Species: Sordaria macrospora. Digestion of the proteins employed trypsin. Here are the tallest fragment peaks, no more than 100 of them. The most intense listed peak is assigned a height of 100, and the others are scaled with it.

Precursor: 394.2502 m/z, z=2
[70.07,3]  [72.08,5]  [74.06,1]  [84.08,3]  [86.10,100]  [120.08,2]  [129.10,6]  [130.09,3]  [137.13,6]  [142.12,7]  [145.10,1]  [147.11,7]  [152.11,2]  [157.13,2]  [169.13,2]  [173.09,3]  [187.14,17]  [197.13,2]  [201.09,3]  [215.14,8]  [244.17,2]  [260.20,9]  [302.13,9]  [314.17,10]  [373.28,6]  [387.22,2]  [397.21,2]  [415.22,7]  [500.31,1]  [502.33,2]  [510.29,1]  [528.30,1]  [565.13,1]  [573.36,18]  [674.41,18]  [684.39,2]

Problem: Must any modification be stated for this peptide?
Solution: No modification to report.

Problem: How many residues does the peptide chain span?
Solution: The peptide is 7 residues long.

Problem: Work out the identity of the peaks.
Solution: 147.11 is y1 +K; 260.20 is y2 +L; 373.28 is y3 +L; 502.33 is y4 +E; 573.36 is y5 +A; 674.41 is y6 +T; 215.14 is b2 +IT; 415.22 is b4 +AE; 528.30 is b5 +L; 129.10 is y1-18; 130.09 is y1-17; 197.13 is b2-18; 397.21 is b4-18; 510.29 is b5-18; 187.14 is a2; 387.22 is a4; 500.31 is a5; 145.10 is internal TA-28; 173.09 is internal TA; 201.09 is internal AE; 302.13 is internal TAE; 314.17 is internal AEL; 74.06 is immonium T; 84.08 is immonium K-17; 86.10 is immonium L/I

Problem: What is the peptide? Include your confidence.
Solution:
#1 ITAELLK (confident)

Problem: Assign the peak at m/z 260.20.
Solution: At m/z 260.20: y2, corresponding to the last 2 residues (LK), charge 1+.